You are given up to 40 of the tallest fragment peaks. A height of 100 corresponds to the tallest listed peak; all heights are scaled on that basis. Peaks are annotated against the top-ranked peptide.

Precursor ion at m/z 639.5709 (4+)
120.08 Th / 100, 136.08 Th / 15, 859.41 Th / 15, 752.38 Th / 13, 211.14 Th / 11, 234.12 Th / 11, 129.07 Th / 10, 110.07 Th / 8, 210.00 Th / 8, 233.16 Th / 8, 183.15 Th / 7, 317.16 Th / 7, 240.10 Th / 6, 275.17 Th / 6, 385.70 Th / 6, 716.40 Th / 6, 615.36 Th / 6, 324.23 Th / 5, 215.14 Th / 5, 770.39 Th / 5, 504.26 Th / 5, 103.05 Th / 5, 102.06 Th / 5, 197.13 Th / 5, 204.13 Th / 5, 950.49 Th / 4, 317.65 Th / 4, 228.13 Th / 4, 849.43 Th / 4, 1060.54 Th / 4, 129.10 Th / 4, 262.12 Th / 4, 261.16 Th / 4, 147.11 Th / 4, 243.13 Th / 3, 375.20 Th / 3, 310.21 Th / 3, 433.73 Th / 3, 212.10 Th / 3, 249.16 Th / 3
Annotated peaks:
136.08,imm. Y
110.07,imm. H
275.17,y3
102.06,imm. E
204.13,y2
950.49,y9
1060.54,b9-NH3
129.10,y1-H2O
147.11,y1
Leading candidate: PKHELTIEEADNDLDGLNYLAGK
Est. probability: 60%
Close rivals: anything else 40%
Measured neutral mass: 2554.254 Da

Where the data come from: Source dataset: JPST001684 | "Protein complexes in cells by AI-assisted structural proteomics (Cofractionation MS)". The sample is from Bacillus subtilis subsp. subtilis str. 168. Sample conditions: strain: 168. Proteolysis was carried out with trypsin. Instrument: Q Exactive.